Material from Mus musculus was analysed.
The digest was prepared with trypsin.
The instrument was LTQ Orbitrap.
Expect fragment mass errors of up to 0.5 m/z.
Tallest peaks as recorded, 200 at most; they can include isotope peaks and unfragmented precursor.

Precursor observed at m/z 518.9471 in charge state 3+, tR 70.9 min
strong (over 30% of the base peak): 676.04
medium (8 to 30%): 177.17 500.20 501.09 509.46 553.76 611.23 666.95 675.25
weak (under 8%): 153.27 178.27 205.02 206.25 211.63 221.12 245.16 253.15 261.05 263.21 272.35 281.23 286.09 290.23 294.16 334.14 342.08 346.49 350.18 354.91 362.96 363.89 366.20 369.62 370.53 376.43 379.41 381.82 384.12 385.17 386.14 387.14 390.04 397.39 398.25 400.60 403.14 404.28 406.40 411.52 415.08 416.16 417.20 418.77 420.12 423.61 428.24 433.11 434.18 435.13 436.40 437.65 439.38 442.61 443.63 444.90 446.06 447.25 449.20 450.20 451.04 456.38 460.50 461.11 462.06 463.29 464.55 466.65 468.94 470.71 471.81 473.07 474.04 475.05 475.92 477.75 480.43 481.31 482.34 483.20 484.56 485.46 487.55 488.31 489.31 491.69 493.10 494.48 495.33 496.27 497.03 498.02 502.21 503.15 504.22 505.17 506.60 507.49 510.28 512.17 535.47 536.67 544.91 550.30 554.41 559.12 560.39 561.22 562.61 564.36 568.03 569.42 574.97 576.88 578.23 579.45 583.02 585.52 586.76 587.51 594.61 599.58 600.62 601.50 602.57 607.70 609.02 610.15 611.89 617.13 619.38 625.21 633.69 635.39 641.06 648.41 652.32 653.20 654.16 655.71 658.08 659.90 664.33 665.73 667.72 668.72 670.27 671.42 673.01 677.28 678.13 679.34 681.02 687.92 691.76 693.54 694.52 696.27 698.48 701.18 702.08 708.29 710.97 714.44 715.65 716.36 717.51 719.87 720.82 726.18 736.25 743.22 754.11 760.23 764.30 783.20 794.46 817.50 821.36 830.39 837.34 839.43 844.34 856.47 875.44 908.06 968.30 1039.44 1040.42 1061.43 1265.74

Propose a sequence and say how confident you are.
GFEDDR[Label:13C(6)]IEALLHK[Label:13C(6)]
How sure: firm

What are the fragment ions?
* 403.14 = y3
* 587.51 = y5
* 496.27 = y8²⁺
* 553.76 = y9²⁺
* 611.23 = y10²⁺
* 676.04 = y11²⁺
* 500.20 = y12³⁺
* 205.02 = b2
* 702.08 = b12²⁺
* 406.40 = y7-H2O²⁺
* 544.91 = y9-H2O²⁺
* 602.57 = y10-H2O²⁺
* 666.95 = y11-H2O²⁺
* 177.17 = a2
* 404.28 = y3 iso1